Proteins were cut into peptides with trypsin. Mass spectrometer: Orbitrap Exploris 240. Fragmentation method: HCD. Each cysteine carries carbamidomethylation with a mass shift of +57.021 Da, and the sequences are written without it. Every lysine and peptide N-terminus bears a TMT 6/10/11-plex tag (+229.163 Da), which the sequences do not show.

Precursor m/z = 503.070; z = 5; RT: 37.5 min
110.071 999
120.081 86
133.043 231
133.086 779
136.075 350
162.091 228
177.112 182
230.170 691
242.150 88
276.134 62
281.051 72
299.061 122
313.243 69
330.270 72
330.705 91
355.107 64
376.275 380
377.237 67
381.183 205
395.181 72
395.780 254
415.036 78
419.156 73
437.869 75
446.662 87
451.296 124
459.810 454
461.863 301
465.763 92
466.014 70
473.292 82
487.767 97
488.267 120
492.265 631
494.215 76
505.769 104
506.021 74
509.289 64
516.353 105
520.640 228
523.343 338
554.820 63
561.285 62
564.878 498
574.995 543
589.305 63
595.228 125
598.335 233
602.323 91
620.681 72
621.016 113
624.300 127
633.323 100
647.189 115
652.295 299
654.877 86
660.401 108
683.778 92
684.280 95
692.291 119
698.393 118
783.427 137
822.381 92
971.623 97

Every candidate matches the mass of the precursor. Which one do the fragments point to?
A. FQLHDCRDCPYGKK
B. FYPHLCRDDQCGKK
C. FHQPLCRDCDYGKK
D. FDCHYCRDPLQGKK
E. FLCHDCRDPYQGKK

It is D, FDCHYCRDPLQGKK.

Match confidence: very high, 99%
Annotated peaks: 110.071 -> immonium H, 230.170 -> intact tag, 492.265 -> b2, 574.995 -> y10+++, 564.878 -> y6++, 459.810 -> y4++, 376.275 -> y1, 136.075 -> immonium Y, 461.863 -> b8+++, 652.295 -> b3, 395.780 -> y3++, 133.043 -> immonium C(cam), 520.640 -> y9+++, 624.300 -> a3, 595.228 -> int. YCRD, 451.296 -> y4-NH3++, 692.291 -> b8++, 621.016 -> y11+++ 13C, 516.353 -> y5++, 684.280 -> b8-NH3++ 13C, 683.778 -> b8-NH3++, 242.150 -> int. LQ, 120.081 -> immonium F, 494.215 -> b9+++, 620.681 -> y11+++, 395.181 -> b4++, 377.237 -> b1